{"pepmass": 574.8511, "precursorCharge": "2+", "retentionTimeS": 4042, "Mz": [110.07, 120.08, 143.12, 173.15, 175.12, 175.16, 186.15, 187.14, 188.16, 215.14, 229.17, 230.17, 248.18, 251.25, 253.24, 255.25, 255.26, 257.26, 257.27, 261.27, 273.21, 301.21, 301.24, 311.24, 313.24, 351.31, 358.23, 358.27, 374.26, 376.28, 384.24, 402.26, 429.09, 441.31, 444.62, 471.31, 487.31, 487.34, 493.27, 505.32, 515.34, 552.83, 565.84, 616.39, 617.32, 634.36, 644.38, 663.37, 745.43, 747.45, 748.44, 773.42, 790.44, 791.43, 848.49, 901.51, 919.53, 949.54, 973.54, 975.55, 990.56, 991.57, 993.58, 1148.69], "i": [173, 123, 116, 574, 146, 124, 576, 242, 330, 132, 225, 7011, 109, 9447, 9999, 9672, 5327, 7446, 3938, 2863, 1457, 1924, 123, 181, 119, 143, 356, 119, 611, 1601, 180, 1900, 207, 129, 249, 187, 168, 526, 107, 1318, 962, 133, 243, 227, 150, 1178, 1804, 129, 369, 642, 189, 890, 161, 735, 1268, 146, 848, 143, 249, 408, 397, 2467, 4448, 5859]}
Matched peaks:
- 230.17: intact tag
- 1148.69: parent
- 301.21: b1
- 402.26: b2
- 273.21: a1
- 848.49: y7
- 634.36: y5
- 515.34: b3
- 747.45: y6
- 374.26: a2
- 487.34: a3
- 565.84: parent-H2O 2+
- 384.24: b2-H2O
- 175.12: y1
- 120.08: imm. F
Best candidate: [TMT6plex]-ATLAFLQR
Probability correct: 85%
Modified residues: a TMT 6/10/11-plex tag on the N-terminus | Chemical formula: C50[13C]4H90N13[15N]O13 | Error: -3.5 ppm | Bonds covered: 4 of 7 | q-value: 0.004 | Measured neutral mass: 1147.688 Da | Order not fixed by the main ion series: A4-Q7

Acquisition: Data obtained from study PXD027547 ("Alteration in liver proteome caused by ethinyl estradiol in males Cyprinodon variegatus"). Species sampled: Cyprinodon variegatus. Recorded for this sample: run type: fraction series; material: liver; sex: male; TMT mix: 5 ethinyl estradiol 100 ng/L pools and 5 solvent control (DMSO) pools; time: 7 days exposure. Proteolysis was carried out with trypsin. Instrument = LTQ Orbitrap Elite.